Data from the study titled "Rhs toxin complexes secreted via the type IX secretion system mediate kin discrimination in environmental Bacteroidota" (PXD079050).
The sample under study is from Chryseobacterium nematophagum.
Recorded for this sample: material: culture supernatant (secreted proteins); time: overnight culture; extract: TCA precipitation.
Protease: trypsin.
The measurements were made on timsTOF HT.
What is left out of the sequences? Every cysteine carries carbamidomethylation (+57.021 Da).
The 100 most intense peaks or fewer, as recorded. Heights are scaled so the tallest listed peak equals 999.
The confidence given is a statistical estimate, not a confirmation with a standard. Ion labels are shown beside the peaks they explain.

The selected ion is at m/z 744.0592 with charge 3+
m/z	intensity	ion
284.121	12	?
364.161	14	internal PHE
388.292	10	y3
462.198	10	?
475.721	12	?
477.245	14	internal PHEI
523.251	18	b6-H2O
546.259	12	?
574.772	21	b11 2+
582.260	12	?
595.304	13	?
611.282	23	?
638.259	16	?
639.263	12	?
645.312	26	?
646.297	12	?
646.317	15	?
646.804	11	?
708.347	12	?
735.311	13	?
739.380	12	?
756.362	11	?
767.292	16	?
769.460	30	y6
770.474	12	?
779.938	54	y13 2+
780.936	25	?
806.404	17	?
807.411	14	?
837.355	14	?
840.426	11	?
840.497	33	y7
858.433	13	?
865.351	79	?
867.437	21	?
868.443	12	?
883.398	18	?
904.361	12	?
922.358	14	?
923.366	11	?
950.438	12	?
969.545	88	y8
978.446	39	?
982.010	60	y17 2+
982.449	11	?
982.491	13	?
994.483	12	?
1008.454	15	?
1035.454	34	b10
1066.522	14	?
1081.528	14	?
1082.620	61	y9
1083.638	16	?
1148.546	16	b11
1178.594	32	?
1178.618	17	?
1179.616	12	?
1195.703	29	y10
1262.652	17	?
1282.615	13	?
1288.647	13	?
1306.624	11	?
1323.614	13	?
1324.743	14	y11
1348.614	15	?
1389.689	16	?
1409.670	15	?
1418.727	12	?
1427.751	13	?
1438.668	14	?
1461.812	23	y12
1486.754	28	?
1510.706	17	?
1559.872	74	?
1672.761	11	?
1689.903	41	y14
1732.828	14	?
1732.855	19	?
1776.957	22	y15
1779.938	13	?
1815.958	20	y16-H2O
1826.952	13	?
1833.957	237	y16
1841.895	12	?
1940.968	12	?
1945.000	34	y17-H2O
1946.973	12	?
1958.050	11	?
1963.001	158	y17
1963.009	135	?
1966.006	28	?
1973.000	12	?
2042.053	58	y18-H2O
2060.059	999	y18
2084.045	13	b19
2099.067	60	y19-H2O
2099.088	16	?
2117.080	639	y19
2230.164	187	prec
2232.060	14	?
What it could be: {"IGPEGSMPHEIIEAFAYLKK": "confident, 99%"}
Modified residues: none
Molecular formula: C103H160N24O29S
Calculated monoisotopic mass: 2229.1504 Da
Mass error: +2.4 ppm
Cleavages seen: 16 of 19
Taxon: Chryseobacterium nematophagum